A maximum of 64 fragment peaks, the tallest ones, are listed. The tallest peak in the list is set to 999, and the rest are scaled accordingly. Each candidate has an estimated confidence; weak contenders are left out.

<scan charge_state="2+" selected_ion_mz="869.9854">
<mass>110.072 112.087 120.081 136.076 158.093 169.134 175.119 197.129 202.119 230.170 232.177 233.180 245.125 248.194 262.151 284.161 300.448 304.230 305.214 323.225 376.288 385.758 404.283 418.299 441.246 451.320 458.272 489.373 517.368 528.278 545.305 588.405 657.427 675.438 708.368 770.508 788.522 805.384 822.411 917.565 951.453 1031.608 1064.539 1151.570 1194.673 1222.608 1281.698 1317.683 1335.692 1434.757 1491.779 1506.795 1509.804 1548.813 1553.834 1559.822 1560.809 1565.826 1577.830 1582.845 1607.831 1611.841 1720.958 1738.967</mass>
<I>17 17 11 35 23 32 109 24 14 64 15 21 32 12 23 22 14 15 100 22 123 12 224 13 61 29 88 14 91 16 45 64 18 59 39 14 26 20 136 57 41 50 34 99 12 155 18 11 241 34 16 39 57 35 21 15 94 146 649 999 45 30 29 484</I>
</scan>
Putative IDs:
  (tmtpro)-VIASLENYSPVSR - high, 99%
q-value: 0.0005
Taxon: Homo sapiens
Observed mass: 1737.956 Da
Order not fixed by the main ion series: P10-V11
Annotated peaks: 112.087 -> imm(R-NH3), 136.076 -> imm(Y), 158.093 -> y1-NH3, 175.119 -> y1, 245.125 -> y2-NH3, 262.151 -> y2, 284.161 -> internal SPV, 305.214 -> whole tag, 376.288 -> a1, 404.283 -> b1, 441.246 -> y4-NH3, 458.272 -> y4, 489.373 -> a2, 517.368 -> b2, 528.278 -> y5-NH3, 545.305 -> y5, 588.405 -> b3, 657.427 -> b4-H2O, 675.438 -> b4, 708.368 -> y6, 770.508 -> b5-H2O, 788.522 -> b5, 805.384 -> y7-NH3, 822.411 -> y7, 917.565 -> b6, 951.453 -> y8, 1031.608 -> b7, 1064.539 -> y9, 1151.570 -> y10, 1194.673 -> b8, 1222.608 -> y11, 1281.698 -> b9, 1317.683 -> y12-H2O, 1335.692 -> y12, 1738.967 -> precursor

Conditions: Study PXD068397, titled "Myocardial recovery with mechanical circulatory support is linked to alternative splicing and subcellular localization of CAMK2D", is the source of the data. The material is from Homo sapiens. Peptides were generated by digestion with trypsin. Acquisition was done on Q Exactive HF-X. The peak lists were processed by MaxQuant, which moves fragments of known charge to their 1+ m/z.